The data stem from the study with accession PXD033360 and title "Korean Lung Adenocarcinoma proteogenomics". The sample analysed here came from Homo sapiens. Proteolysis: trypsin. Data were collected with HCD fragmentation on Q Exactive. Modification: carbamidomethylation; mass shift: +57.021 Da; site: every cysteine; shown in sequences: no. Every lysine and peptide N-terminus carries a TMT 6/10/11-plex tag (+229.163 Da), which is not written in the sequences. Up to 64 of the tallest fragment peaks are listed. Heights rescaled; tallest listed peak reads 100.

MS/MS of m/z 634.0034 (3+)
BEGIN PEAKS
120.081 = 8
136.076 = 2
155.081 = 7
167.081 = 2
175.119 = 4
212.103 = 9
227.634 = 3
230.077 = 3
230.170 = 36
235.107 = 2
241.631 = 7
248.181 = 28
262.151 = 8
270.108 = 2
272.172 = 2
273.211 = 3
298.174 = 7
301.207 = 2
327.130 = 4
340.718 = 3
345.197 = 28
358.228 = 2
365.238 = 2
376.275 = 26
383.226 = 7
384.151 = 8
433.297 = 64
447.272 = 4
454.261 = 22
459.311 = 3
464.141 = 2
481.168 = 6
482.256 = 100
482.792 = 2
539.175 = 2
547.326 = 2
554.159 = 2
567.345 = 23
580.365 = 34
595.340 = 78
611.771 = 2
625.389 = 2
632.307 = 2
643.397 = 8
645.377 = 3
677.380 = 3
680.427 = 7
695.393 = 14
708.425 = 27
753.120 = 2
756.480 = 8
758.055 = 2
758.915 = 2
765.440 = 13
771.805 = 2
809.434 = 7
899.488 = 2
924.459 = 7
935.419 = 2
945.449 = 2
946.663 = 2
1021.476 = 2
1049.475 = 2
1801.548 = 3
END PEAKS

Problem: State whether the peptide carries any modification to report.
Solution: None to report.

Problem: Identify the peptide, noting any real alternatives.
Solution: {"DHLIGPNDNDFGK": "firm"}

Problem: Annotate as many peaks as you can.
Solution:
376.275 → y1
433.297 → y2
580.365 → y3
695.393 → y4
809.434 → y5
924.459 → y6
345.197 → b1
482.256 → b2
241.631 → b2++
595.340 → b3
298.174 → b3++
708.425 → b4
765.440 → b5
383.226 → b5++
677.380 → y4-H2O
1021.476 → y7-NH3
454.261 → a2
567.345 → a3
680.427 → a4
155.081 → internal GP
212.103 → internal PN
230.077 → internal ND
327.130 → internal PND
384.151 → internal GPND
120.081 → Imm-F
230.170 → tag ion

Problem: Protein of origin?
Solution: Zinc finger CCCH domain-containing protein 7A (ZC3H7A, Q8IWR0), residues 950 to 962.

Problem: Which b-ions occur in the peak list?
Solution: b1, b2, b3, b4 and b5.

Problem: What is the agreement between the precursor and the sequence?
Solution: Theory gives m/z 634.0037; the error is then -0.4 ppm.

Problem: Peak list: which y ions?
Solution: y1, y2, y3, y4, y5 and y6.